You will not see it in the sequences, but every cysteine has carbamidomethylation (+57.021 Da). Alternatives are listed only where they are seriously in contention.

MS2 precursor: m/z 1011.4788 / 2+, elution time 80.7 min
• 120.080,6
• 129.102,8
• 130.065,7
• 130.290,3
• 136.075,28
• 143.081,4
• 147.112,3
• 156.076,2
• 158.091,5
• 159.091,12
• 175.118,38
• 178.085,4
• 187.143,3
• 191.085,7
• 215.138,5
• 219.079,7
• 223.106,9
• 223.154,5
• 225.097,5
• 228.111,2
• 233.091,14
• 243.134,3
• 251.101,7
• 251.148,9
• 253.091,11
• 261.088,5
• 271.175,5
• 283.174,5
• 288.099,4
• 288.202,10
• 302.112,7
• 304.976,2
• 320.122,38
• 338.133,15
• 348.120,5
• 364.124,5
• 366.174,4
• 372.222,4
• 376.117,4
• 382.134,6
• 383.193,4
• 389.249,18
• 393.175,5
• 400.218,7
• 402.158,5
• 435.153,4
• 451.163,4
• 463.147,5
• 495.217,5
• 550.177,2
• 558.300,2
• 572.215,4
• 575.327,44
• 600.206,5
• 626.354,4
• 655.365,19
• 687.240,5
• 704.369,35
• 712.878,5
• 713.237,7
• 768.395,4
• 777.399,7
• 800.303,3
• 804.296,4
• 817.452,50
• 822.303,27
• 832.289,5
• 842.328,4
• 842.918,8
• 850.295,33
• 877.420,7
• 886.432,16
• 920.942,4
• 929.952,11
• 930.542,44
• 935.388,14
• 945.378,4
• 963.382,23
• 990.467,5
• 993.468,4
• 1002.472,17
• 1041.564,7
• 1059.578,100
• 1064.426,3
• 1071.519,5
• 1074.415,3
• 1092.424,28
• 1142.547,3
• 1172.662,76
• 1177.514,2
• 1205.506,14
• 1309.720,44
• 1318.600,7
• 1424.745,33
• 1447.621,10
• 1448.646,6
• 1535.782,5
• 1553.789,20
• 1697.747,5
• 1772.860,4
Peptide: YSSMEDHLEILEWTLR (confident, 99%)
Modifications: none
Elemental formula: C90H136N22O29S
Precursor mass error: -6.6 ppm
Intensity explained: 89%
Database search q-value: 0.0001
Source protein: DNA polymerase delta subunit 2 (Pold2, O35654)
Taxon: Mus musculus
Neutral mass: 2020.943 Da
Order taken from the database: none
Interpreted peaks: y8 (1059.578), y9 (1172.662), y6 (817.452), y7 (930.542), y10 (1309.720), y4 (575.327), b3-H2O (320.122), y1 (175.118), y5 (704.369), b7 (850.295), y11 (1424.745), Y immonium (136.075), b9 (1092.424), a7 (822.303), b8 (963.382), y12 (1553.789), y10++ (655.365), y3 (389.249), precursor-H2O++ (1002.472), y14++ (886.432), b3 (338.133), b10 (1205.506), a8 (935.388), b2-H2O (233.091), W immonium (159.091), internal-DH (253.091), y15++ (929.952), b12 (1447.621), y2 (288.202), internal-HL (251.148), a2 (223.106), y13++ (842.918), internal-SM-CO (191.085), b2 (251.101), internal-SM (219.079), b11 (1318.600), b6 (713.237), y12++ (777.399), y8-H2O (1041.564), y14-H2O++ (877.420), internal-EDH (382.134), y2-NH3 (271.175), internal-EDHL (495.217), y11++ (712.878), internal-SMED (463.147), b7-H2O (832.289), internal-SME (348.120), internal-HL-CO (223.154), y1-NH3 (158.091), internal-TL (215.138), internal-ME (261.088), internal-DH-CO (225.097), internal-EDH-H2O (364.124), y12-H2O (1535.782), internal-MED (376.117), b8-H2O (945.378), y15-H2O++ (920.942), internal-DHL (366.174), y12-H2O++ (768.395), y3-NH3 (372.222), b4-H2O (451.163), internal-SSME (435.153), internal-TL-CO (187.143), b9-H2O (1074.415), internal-LE (243.134), a9 (1064.426), a10 (1177.514), y4-NH3 (558.300)

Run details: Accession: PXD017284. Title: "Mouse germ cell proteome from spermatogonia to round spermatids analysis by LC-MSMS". This one is from Mus musculus. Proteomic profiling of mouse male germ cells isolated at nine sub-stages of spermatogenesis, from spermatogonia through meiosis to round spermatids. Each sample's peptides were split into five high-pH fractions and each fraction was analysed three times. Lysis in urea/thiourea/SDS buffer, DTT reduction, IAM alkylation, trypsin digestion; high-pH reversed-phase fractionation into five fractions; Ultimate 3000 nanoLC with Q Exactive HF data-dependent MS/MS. Sample conditions: material: male germ cells; fraction: fraction 2. Protease for the digest: trypsin. Fragmentation: HCD; instrument: Q Exactive HF.